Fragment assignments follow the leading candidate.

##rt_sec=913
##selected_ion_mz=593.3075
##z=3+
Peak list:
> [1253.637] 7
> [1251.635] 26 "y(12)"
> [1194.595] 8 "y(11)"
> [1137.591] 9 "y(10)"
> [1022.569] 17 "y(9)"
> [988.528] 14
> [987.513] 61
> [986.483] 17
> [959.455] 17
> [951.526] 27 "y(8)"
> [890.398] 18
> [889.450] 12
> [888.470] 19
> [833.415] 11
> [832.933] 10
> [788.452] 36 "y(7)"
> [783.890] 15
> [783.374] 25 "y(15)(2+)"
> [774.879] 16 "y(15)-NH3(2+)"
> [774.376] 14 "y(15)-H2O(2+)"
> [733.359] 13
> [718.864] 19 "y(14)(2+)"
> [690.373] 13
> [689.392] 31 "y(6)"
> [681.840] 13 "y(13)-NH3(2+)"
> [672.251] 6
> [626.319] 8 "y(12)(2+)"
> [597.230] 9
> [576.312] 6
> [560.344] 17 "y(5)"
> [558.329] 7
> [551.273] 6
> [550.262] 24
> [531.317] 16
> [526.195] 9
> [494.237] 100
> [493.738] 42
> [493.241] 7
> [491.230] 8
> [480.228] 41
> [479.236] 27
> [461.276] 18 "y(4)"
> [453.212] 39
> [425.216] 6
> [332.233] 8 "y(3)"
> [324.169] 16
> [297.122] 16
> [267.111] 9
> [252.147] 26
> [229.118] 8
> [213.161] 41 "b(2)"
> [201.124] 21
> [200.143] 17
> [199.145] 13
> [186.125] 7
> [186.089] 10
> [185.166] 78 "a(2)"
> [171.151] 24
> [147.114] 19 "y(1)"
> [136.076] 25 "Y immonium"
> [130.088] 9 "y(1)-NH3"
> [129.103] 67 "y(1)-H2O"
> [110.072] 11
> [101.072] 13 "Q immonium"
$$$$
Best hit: IVEGQGGDAYVEVEGKK
Confidence in the match: 99%
Modified residues: none
Elemental formula: C77H124N20O28
Theoretical neutral mass: 1776.8894 Da
Mass error: +6.3 ppm
Cleavages seen: 13 of 16
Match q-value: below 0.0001
Protein match: Chaperone protein DnaK (dnaK, A0A4P6HJ80)
Observed mass: 1776.901 Da
Stretches of unproven order: I1-V2, G4-Q5, G15-K16

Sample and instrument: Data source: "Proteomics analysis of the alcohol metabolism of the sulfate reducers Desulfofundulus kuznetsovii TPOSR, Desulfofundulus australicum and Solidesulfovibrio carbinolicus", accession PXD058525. Conditions of this sample: material: cells; genotype: wild type; treatment: electron donor: ethanol; dose: 20 mM; medium: sulfate basal medium with cobalt and vitamin B12; time: mid-exponential phase. Enzyme used for proteolysis: trypsin. Tandem mass spectra were obtained on Orbitrap Exploris 480 by means of HCD fragmentation.